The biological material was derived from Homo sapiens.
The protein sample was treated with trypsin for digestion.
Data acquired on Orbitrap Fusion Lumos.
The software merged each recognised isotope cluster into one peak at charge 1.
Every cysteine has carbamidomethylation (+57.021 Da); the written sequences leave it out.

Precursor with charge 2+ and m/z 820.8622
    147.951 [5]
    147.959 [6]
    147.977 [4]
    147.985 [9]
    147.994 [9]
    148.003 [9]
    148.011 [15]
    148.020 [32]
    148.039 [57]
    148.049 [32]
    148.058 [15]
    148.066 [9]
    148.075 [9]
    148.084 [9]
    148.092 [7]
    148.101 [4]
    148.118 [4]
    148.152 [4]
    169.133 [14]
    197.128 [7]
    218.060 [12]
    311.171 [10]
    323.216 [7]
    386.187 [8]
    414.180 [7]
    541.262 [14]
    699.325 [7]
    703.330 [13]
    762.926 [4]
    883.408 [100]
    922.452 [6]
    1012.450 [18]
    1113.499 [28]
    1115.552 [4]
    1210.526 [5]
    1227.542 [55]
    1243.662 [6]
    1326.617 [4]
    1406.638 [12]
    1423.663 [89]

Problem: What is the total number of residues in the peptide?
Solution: The peptide has 15 residues.

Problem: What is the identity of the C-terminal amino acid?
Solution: Lysine (K).

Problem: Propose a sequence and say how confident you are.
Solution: GCPVNTEPSGPTCEK(+8.01) [99%]

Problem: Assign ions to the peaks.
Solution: 699.33 -> y6; 883.41 -> y8; 1012.45 -> y9; 1113.50 -> y10; 1227.54 -> y11; 1326.62 -> y12; 1423.66 -> y13; 218.06 -> b2; 414.18 -> b4; 1210.53 -> y11-NH3; 1406.64 -> y13-NH3; 703.33 -> y13-H2O^2+; 386.19 -> a4; 169.13 -> internal-PV-CO; 197.13 -> internal-PV; 311.17 -> internal-PVN; 541.26 -> internal-PVNTE

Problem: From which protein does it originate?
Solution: Holocytochrome c-type synthase (HCCS, P53701), residues 34 to 48.